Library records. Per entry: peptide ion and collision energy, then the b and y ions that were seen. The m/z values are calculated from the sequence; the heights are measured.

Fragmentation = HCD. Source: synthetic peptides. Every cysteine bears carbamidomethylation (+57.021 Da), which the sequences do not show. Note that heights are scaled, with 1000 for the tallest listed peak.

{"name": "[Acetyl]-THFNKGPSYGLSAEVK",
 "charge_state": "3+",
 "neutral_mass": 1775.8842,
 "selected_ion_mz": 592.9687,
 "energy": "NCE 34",
 "mz_array": [1402.675,1244.606,1235.663,1131.522,1107.568,1074.500,1050.547,953.494,911.437,866.462,817.420,766.362,748.891,727.352,703.398,701.841,675.357,670.331,666.323,646.377,622.807,618.335,566.265,554.288,542.236,537.754,533.293,525.777,456.222,446.261,428.193,412.706,375.224,364.180,323.692,281.124,246.181,147.113],
 "intensity_array": [10,30,20,30,230,20,160,210,30,250,70,140,230,140,640,70,110,130,120,160,80,170,140,40,250,70,390,120,40,140,280,70,80,50,10,800,1000,810],
 "annotation": ["b13","b11","y12","b10","y11","b9","y10","y9","b8","y8","y15²⁺","b14²⁺","y14²⁺","b6","y7","b13²⁺","y13²⁺","b5","b12²⁺","y6","b11²⁺","y12²⁺","b10²⁺","y11²⁺","b4","b9²⁺","y5","y10²⁺","b8²⁺","y4","b3","b7²⁺","y3","b6²⁺","y6²⁺","b2","y2","y1"]}

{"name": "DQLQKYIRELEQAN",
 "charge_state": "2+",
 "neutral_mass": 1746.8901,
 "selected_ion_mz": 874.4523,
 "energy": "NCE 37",
 "mz_array": [1391.728,1287.706,1263.669,1135.574,972.511,859.427,808.426,776.394,772.907,708.878,644.356,587.814,485.235,357.177,244.093,204.098,133.061],
 "intensity_array": [50,20,120,180,90,50,20,50,30,40,20,30,20,190,1000,50,390],
 "annotation": ["y11","b10","y10","y9","y8","y7","b13²⁺","b6","b12²⁺","b11²⁺","b10²⁺","b9²⁺","b4","b3","b2","y2","y1"]}

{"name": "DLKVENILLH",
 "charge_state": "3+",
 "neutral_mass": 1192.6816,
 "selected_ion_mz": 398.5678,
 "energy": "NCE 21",
 "mz_array": [837.483,812.451,738.414,699.367,609.372,585.324,539.835,495.329,483.293,456.282,382.245,357.213,350.187,293.166,269.161,248.168,229.118,191.626,156.077],
 "intensity_array": [30,60,30,590,90,220,70,190,830,110,1000,50,80,40,560,70,190,40,730],
 "annotation": ["y7","b7","y6","b6","y5","b5","y9²⁺","y4","y8²⁺","b4","y3","b3","b6²⁺","b5²⁺","y2","y4²⁺","b2","y3²⁺","y1"]}

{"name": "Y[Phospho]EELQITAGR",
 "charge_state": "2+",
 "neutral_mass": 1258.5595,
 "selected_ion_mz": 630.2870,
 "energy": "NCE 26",
 "mz_array": [1028.434,957.396,887.495,856.349,758.452,743.265,645.368,615.206,517.309,502.122,404.225,379.730,373.080,303.178,232.140,175.119],
 "intensity_array": [20,30,530,160,570,210,890,220,800,420,1000,30,750,350,270,90],
 "annotation": ["b8","b7","y8","b6","y7","b5","y6","b4","y5","b3","y4","y7²⁺","b2","y3","y2","y1"]}

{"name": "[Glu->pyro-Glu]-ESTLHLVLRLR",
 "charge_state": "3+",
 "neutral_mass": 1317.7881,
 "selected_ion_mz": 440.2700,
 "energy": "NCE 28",
 "mz_array": [762.414,663.346,656.457,560.869,557.388,550.262,516.303,510.345,453.803,385.274,328.732,300.119,279.198,199.071,175.119],
 "intensity_array": [20,20,30,100,20,80,20,230,1000,500,160,30,30,30,100],
 "annotation": ["b7","b6","y5","y9²⁺","y4","b5","b9²⁺","y8²⁺","y7²⁺","y6²⁺","y5²⁺","b3","y4²⁺","b2","y1"]}